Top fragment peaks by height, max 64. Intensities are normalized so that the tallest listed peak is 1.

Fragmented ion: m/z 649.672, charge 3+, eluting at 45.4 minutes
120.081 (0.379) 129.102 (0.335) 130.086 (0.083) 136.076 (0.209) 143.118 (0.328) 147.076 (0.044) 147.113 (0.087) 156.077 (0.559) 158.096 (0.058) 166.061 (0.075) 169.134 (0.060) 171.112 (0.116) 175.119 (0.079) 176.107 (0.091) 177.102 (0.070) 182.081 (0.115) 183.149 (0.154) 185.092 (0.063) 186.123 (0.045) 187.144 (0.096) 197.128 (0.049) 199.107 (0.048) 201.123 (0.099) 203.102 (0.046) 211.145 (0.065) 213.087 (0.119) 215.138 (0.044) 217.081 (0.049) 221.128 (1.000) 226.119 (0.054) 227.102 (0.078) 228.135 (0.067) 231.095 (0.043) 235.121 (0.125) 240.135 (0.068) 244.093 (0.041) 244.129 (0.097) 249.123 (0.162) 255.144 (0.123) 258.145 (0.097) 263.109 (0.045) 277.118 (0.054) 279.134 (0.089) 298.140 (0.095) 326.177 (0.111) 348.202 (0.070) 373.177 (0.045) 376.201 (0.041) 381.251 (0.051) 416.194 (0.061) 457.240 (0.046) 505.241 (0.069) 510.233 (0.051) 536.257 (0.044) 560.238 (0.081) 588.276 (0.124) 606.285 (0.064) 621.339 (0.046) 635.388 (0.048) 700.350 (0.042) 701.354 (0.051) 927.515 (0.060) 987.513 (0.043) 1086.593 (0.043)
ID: TFETINPHDEKPIVAVH
Posterior probability: 80%
Competing matches: -
Measured neutral mass: 1945.994 Da
Ions assigned: y1 at 156.077; y2 at 255.144; y6 at 635.388; y11++ at 621.339; b2 at 249.123; a2 at 221.128; int PIVA at 381.251; int HDEK at 510.233; imm F at 120.081

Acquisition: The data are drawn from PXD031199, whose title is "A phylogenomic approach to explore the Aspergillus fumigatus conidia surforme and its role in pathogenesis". The sample: material: conidial surface peptides (trypsin shaving); medium: potato dextrose agar. Protein cleavage by trypsin. Mass spectrometer: Q Exactive HF.